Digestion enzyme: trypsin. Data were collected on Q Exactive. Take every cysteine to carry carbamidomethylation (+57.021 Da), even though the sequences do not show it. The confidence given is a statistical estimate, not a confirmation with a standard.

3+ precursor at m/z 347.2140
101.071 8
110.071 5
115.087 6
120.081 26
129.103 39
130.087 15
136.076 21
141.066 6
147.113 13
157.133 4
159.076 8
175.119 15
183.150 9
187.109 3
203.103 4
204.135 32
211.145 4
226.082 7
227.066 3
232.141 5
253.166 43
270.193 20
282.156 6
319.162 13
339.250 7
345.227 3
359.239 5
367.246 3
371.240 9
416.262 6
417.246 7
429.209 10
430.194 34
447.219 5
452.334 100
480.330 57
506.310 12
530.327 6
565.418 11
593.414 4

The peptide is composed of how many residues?
9 residues.

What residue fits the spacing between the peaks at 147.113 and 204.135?
Difference 57.022, in line with glycine (G) (residue mass 57.021).

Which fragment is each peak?
147.113 -> y_1 +K | 204.135 -> y_2 +G | 319.162 -> y_3 +D | 447.219 -> y_4 +Q | 270.193 -> b_2 +IR | 367.246 -> b_3 +P | 480.330 -> b_4 +L | 593.414 -> b_5 +L | 129.103 -> y_1-18 | 130.087 -> y_1-17 | 187.109 -> y_2-17 | 429.209 -> y_4-18 | 430.194 -> y_4-17 | 253.166 -> b_2-17 | 175.119 -> b_3-18^2 | 339.250 -> a_3 | 452.334 -> a_4 | 565.418 -> a_5 | 183.150 -> int(PL-28) | 211.145 -> int(PL) | 101.071 -> immonium Q

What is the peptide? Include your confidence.
IRPLLQDGK (confidence 99%)

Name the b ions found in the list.
b2, b3, b4 and b5.